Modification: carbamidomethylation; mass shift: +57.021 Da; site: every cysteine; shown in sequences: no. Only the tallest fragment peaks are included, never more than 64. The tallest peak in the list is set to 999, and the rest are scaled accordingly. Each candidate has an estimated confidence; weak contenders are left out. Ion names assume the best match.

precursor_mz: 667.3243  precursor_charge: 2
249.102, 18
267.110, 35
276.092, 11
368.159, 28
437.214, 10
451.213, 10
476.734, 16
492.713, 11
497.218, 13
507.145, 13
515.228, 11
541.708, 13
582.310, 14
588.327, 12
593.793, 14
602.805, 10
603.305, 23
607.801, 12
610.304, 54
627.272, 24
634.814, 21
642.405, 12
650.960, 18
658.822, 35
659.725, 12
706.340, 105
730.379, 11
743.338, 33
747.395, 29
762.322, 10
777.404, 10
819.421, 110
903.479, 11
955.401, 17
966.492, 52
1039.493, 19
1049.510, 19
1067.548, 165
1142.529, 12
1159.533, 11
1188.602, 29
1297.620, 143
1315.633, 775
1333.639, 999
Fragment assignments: 706.340: y6, 819.421: y7 +I, 966.492: y8 +F, 1067.548: y9 +T, 602.805: y10++ +H, 267.110: b2 +EH, 368.159: b3 +T, 515.228: b4 +F, 743.338: b6 +ID, 1159.533: b10, 593.793: y10-H2O++, 249.102: b2-H2O, 497.218: b4-H2O, 610.304: b5-H2O, 1333.639: p
Best match: EHTFIDTESVR (high)
Molecular formula: C57H88N16O21; Calculated monoisotopic mass: 1332.6310 Da; Precursor error: +2.3 ppm; Matched intensity: 55%; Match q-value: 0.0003; Precursor neutral mass: 1332.634 Da; Residues the ladder does not order: T7-V10

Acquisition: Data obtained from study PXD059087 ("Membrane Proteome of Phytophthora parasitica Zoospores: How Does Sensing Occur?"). This sample is of Phytophthora nicotianae origin. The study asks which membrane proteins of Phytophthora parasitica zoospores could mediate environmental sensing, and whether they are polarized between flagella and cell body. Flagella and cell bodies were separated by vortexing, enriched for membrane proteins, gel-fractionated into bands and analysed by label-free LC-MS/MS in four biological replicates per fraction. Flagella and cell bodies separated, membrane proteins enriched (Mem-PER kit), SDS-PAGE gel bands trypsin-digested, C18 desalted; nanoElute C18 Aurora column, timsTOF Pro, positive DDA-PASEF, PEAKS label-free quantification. The sample: material: zoospore flagella membrane fraction; time: zoospore stage; medium: V8 liquid medium, then 2% water agar for 7 days, zoospores released in water; extract: membrane-enriched (Mem-PER), SDS-PAGE gel band in-gel tryptic digest. Enzyme: trypsin. Instrument: timsTOF Pro.